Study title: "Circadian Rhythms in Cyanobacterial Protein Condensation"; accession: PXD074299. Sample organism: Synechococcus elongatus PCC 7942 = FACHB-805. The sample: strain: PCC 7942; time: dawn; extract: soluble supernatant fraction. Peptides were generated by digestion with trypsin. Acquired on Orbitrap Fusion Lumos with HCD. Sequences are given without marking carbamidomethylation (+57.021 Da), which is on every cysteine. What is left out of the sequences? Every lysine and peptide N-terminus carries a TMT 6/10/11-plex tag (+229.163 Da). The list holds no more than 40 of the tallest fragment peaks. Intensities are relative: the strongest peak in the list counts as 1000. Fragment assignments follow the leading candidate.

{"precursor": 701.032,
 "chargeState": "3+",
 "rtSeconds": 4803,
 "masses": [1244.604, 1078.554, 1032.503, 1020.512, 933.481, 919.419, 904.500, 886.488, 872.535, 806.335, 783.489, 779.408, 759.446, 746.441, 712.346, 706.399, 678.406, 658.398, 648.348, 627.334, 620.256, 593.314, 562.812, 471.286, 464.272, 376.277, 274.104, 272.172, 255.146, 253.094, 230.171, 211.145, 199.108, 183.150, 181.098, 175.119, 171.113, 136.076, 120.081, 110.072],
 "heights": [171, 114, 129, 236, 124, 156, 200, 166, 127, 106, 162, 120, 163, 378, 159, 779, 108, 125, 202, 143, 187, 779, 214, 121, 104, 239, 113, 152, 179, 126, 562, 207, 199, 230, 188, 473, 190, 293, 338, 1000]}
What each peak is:
136.076 Imm-Y
175.119 y1
230.171 whole tag
274.104 internal-SDA
464.272 b2
593.314 b3
648.348 y5-CH4SO
678.406 a4
706.399 b4
712.346 y5
886.488 b6-H2O
904.500 b6
933.481 y8-CH4SO
1020.512 y9-CH4SO
Likeliest peptide: YAEIPTISDAVYM(ox)QVR
Confidence: 90%
Modifications: oxidation on M13; Molecular formula: C91[13C]4H150N21[15N]O29S; Calculated mass: 2100.0764 Da; Explained intensity: 44%; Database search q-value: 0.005; Measured neutral mass: 2100.074 Da